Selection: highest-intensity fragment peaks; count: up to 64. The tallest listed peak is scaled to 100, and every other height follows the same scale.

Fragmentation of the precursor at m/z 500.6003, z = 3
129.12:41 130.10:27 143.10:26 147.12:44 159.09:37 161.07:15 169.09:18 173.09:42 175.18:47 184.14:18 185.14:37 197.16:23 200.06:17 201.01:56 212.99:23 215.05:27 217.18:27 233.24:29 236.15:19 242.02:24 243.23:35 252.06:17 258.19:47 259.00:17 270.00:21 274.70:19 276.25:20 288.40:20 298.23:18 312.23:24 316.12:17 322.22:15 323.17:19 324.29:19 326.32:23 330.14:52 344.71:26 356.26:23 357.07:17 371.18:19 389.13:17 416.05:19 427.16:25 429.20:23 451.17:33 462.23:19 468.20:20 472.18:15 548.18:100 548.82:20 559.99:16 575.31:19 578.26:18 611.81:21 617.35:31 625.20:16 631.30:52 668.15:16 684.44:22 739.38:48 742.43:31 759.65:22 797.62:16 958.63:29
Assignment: AEEVLGAAQELLEK
Reliability: near certain
Not ruled out: nothing close
Monoisotopic mass: 1498.7879 Da; Precursor mass error: -5.9 ppm; Intensity explained: 26%; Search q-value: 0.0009; Protein: Cytoplasmic dynein 2 heavy chain 1 (AB1Y20_007328, A0AB34IUW1); Order taken from the database: A1-E2, A8-Q9, E10-L11
Annotated peaks: 201.01 -> b2, 631.30 -> y5, 330.14 -> b3, 147.12 -> y1, 173.09 -> a2, 129.12 -> y1-H2O, 451.17 -> y8²⁺, 958.63 -> y9, 429.20 -> b4, 276.25 -> y2, 416.05 -> y7²⁺, 371.18 -> b8²⁺ or y3-H2O, 389.13 -> y3

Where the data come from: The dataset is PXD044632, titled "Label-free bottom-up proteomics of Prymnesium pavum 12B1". The sample analysed here came from Prymnesium parvum. Experimental condition: strain: 12B1; material: lyophilized cell pellet; extract: tryptic peptides (urea/SDS lysate). The proteins were cleaved with trypsin. Precursors were fragmented using HCD; instrument: Orbitrap Fusion. Expect fragment mass errors of up to 0.5 m/z.